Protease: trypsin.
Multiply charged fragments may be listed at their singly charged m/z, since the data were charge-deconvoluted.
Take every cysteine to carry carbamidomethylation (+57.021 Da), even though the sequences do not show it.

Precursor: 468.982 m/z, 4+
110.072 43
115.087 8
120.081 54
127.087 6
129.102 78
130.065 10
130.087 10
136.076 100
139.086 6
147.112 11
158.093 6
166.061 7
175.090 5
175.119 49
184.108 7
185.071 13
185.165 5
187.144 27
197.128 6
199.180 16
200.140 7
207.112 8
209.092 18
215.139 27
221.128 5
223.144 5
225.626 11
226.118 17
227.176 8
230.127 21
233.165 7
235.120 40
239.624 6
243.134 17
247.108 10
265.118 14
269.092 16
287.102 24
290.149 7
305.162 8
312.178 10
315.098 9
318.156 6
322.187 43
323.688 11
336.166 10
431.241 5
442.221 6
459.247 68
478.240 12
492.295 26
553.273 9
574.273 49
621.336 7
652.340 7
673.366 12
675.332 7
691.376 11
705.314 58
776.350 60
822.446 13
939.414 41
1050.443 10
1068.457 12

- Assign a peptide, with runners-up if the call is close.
  DKPHTLLEYAMDHFR
Estimated probability: 0.95
Close rivals: none found

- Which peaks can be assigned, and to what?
  110.072 = imm H, 120.081 = imm F, 136.076 = imm Y, 158.093 = y1-NH3, 175.119 = y1, 187.144 = internal TL-CO, 197.128 = internal TL-H2O, 199.180 = internal LL-CO, 215.139 = internal TL, 226.118 = b2-H2O, 227.176 = internal LL, 230.127 = y3 2+, 235.120 = internal PH, 239.624 = b4 2+, 243.134 = internal LE, 290.149 = b5 2+, 305.162 = y2-NH3, 318.156 = internal PHT-H2O, 322.187 = y2, 336.166 = internal PHT, 442.221 = y3-NH3, 459.247 = y3, 478.240 = b4, 574.273 = y4, 691.376 = internal PHTLLE, 705.314 = y5, 776.350 = y6, 939.414 = y7, 1050.443 = y8-H2O, 1068.457 = y8